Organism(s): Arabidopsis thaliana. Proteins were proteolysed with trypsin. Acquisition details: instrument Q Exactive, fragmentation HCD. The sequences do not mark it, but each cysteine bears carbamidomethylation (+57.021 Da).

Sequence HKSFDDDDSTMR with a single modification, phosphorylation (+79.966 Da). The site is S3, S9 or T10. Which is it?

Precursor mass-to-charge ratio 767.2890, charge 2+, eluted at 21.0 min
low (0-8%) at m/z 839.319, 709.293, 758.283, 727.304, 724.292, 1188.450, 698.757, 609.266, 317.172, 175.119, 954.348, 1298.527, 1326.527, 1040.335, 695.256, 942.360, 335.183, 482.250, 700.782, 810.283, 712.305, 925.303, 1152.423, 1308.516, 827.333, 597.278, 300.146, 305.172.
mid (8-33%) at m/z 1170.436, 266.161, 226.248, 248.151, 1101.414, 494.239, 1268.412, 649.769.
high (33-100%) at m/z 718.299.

Site: S3. Peptide: HKS[+79.9663]FDDDDSTMR. The evidence from y4 at 494.239, y7 at 839.319 and y9 at 1101.414 fits S3 and not S9. Placement on S3 fits y4 at 494.239, y7 at 839.319 and y9 at 1101.414; placement on T10 does not.

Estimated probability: 0.99
Annotated peaks: {"precursor-H3PO4++": 718.299, "y10-H3PO4": 1170.436, "b2": 266.161, "b2-H2O": 248.151, "y9": 1101.414, "y4": 494.239, "y10": 1268.412, "y11-H3PO4++": 649.769, "y7": 839.319, "precursor-H2O++": 758.283, "y6": 724.292, "y11++": 698.757, "y5": 609.266, "y1": 175.119, "y8": 954.348, "y11-H3PO4": 1298.527, "b8": 1040.335, "b5": 695.256, "b8-H3PO4": 942.360, "b3-H3PO4": 335.183, "b4-H3PO4": 482.250, "b6": 810.283, "b6-H3PO4": 712.305, "b7": 925.303, "b7-H3PO4": 827.333, "b5-H3PO4": 597.278}